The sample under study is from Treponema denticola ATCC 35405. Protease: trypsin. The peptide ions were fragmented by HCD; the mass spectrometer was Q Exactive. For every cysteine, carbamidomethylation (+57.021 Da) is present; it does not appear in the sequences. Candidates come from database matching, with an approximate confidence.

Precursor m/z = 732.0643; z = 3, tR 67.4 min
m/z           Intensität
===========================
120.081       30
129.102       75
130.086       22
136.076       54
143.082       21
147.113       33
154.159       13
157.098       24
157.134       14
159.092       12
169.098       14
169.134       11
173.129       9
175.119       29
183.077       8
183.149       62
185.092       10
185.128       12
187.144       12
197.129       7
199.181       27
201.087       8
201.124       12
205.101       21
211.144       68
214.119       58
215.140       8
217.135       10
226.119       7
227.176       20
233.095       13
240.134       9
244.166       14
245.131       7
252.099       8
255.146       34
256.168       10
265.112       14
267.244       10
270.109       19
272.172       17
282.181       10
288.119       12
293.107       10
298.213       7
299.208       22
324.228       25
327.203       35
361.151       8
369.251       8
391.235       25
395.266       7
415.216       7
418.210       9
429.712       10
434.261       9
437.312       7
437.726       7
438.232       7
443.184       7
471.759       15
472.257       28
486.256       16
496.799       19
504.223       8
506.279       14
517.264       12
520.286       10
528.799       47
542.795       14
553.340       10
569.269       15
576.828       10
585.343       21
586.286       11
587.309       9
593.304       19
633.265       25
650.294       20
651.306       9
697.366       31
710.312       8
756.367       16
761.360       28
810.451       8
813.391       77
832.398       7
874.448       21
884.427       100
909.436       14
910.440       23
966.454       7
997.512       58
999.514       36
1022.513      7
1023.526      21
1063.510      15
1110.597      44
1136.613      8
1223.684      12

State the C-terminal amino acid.
Arginine, symbol R.

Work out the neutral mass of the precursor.
The expression (m/z − 1.00728) × 3 evaluates to 2193.171 Da.

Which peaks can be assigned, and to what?
175.119 -> y1, 272.172 -> y2, 506.279 -> y4, 593.304 -> y5, 756.367 -> y6, 813.391 -> y7, 884.427 -> y8, 997.512 -> y9, 1110.597 -> y10, 1223.684 -> y11, 504.223 -> b4, 633.265 -> b5, 761.360 -> b6, 429.712 -> b7(2+), 486.256 -> b8(2+), 542.795 -> b9(2+), 255.146 -> y2-NH3, 418.210 -> y3-NH3, 569.269 -> b5-CH4SO, 697.366 -> b6-CH4SO, 298.213 -> LLA internal, 324.228 -> PLI internal, 437.312 -> PLIL internal, 136.076 -> imm. Y

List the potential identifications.
RAM(+15.99)EEKPLILLAGYSAYPR
Estimated confidence: 0.99
Lower-ranked matches: none close

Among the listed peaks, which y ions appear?
y1, y2, y4, y5, y6, y7, y8, y9, y10 and y11.